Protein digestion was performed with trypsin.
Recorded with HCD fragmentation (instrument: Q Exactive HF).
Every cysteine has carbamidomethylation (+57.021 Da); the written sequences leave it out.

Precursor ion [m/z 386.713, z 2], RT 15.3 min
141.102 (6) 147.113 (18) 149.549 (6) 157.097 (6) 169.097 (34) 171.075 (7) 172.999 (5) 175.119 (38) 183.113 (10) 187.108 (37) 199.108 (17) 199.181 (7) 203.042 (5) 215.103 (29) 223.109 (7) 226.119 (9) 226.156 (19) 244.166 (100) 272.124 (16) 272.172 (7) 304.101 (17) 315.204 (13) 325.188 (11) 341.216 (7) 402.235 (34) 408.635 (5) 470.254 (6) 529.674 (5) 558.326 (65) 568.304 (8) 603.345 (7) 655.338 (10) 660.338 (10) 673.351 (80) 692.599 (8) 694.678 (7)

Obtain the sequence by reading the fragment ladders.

The precursor m/z of 386.713 at charge 2+ translates to a neutral mass of 771.411 Da.

y ions in order from the C-terminus, measured from water plus a proton (19.018):
y1 147.113: +128.095 = K
y2 244.166: +97.053 = P
y3 315.204: +71.038 = A
y4 402.235: +87.031 = S
y? 558.326: +156.091 = a gap consistent with R, or G + V
y? 673.351: +115.025 = D
Gap between the last y ion and the whole peptide (MH+): 99.07 = V

The b ladder begins at 1.007 (a proton) and is read from the N-terminus:
b2 215.103: +214.096 = a gap consistent with D + V
b3 272.124: +57.021 = G

From b 272.124, y 402.235 and the neutral mass: 99.07 = V

It matches VDGVSAPK, which is 771.413 Da by calculation.

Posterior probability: 99%
Ions assigned: y_2 244.17; y_7 673.35; y_6 558.33; a_2 187.11; int. AP 169.10; y_4 402.24; b_2 215.10; y_2-H2O 226.16; y_1 147.11; b_3 272.12; y_3 315.20; y_7-H2O 655.34; int. GV 157.10; int. AP-CO 141.10